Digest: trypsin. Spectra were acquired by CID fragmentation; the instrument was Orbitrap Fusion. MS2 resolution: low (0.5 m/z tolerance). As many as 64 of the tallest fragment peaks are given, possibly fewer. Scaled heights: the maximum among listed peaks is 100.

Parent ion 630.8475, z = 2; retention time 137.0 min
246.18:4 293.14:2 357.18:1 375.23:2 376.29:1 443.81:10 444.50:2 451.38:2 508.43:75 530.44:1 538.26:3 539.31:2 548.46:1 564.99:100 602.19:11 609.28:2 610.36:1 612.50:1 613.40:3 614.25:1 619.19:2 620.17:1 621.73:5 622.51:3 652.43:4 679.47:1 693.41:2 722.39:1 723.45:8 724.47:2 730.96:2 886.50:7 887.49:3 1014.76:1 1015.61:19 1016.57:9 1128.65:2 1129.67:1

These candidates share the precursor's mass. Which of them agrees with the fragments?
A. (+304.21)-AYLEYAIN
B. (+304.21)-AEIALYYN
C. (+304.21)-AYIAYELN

C

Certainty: almost certain
Peaks accounted for: y2+ at 246.18 | y3+ at 375.23 | y4+ at 538.26 | b2+ at 539.31 | y5+ at 609.28 | b3+ at 652.43 | b4+ at 723.45 | b4+ isotope at 724.47 | b5+ at 886.50 | b5+ isotope at 887.49 | b6+ at 1015.61 | b6+ isotope at 1016.57 | b7+ at 1128.65 | b7+ isotope at 1129.67